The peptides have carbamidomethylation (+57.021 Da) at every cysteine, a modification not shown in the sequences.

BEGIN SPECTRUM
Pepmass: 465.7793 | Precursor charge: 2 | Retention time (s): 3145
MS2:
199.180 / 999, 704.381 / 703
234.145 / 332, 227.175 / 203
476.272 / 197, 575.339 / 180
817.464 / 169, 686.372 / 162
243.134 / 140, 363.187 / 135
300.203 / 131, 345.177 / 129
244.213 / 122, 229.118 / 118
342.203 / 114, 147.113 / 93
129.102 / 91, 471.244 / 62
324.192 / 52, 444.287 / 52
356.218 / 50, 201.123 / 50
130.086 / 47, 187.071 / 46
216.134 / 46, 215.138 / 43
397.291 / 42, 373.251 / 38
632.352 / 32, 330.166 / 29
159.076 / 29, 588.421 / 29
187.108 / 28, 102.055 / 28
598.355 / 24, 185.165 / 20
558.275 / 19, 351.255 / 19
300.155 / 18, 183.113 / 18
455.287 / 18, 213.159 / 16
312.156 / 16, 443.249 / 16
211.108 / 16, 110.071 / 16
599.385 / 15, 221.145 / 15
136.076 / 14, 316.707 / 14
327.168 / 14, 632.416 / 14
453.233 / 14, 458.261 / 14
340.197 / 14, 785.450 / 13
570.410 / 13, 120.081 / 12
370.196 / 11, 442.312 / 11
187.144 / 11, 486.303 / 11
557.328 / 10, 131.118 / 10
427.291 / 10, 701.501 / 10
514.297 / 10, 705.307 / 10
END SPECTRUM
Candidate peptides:
- LIEVLESK, probability 0.99
Molecular formula: C42H75N9O14 | Mass error: +0.8 ppm | Protein match: phosphoglycerate mutase (2,3-diphosphoglycerate-independent) (EHI_050940, C4LTW4) | Residues: 420-427 | Protein's organism: Entamoeba histolytica
Annotation: y1+ at 147.11; y2+ at 234.15; y3+ at 363.19; y4+ at 476.27; y5+ at 575.34; y6+ at 704.38; y7+ at 817.46; b2+ at 227.18; b3+ at 356.22; b4+ at 455.29; y1-H2O+ at 129.10; y1-NH3+ at 130.09; y2-H2O+ at 216.13; y3-H2O+ at 345.18; y4-H2O+ at 458.26; y5-H2O+ at 557.33; y6-H2O+ at 686.37; a2+ at 199.18; a4+ at 427.29; internal-VL-CO at 185.17; internal-EV-CO at 201.12; internal-EV-H2O at 211.11; internal-VL at 213.16; internal-IE-CO at 215.14; internal-EV at 229.12; internal-IE at 243.13; internal-LES-H2O at 312.16; internal-IEV-H2O at 324.19; internal-LES at 330.17; internal-IEV at 342.20; internal-EVLE at 471.24; immonium E at 102.06

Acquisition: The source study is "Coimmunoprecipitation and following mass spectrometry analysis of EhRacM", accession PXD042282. The biological source of the sample is Entamoeba histolytica HM-1:IMSS. Experimental condition: strain: HM-1:IMSS; material: trophozoites; genotype: HA-EhRacM overexpression; treatment: DSP crosslinking; medium: BIS medium; extract: anti-HA co-immunoprecipitation eluate. Proteins were cut into peptides with trypsin. Run on Orbitrap Fusion Lumos.